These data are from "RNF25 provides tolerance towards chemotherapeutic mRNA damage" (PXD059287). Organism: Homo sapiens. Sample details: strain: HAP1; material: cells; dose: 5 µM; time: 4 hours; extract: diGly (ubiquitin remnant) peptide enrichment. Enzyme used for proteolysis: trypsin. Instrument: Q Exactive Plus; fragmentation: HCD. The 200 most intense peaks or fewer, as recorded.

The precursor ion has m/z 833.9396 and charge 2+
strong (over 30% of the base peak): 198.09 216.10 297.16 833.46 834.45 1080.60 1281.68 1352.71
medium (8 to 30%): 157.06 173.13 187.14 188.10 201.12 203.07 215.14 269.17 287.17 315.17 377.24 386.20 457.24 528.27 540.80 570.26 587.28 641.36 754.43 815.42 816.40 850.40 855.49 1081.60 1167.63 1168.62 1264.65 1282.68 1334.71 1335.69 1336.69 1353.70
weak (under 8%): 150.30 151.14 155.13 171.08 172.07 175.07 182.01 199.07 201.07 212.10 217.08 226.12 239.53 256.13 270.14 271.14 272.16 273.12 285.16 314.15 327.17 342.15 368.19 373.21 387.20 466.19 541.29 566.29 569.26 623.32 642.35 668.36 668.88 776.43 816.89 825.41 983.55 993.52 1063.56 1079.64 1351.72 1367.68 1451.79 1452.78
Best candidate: NTVANSPQTLLAGMNK(+8.01)
Estimated confidence: almost certain
Other candidates: none
Elemental formula: C63[13C]6H119N19[15N]2O24S | Calculated mass: 1665.8600 Da | Precursor error: +2.8 ppm | Matched intensity: 65% | Backbone bonds with an ion: 13 of 15 | Protein: ATP-binding cassette sub-family E member 1 (ABCE1, P61221) | Protein's organism: Homo sapiens | Observed mass: 1665.865 Da | Residues whose order the peaks leave open: N1-T2, G13-M14
Explained peaks:
155.13: y1
269.17: y2
457.24: y4
528.27: y5
641.36: y6
754.43: y7
855.49: y8
983.55: y9
1080.60: y10
540.80: y10^2+
1167.63: y11
1281.68: y12
1352.71: y13
1451.79: y14
216.10: b2
315.17: b3
386.20: b4
587.28: b6
1063.56: y10-NH3
1264.65: y12-NH3
1334.71: y13-H2O
1335.69: y13-NH3
198.09: b2-H2O
199.07: b2-NH3
297.16: b3-H2O
368.19: b4-H2O
569.26: b6-H2O
570.26: b6-NH3
188.10: a2
287.17: a3
825.41: precursor-NH3^2+
173.13: internal TV-CO
187.14: internal TL-CO
201.12: internal TV
215.14: internal TL
226.12: internal PQ
272.16: internal TVA
273.12: internal ANS
285.16: internal VAN
327.17: internal PQT
1081.60: y10 iso1
1282.68: y12 iso1
1336.69: y13-NH3 iso1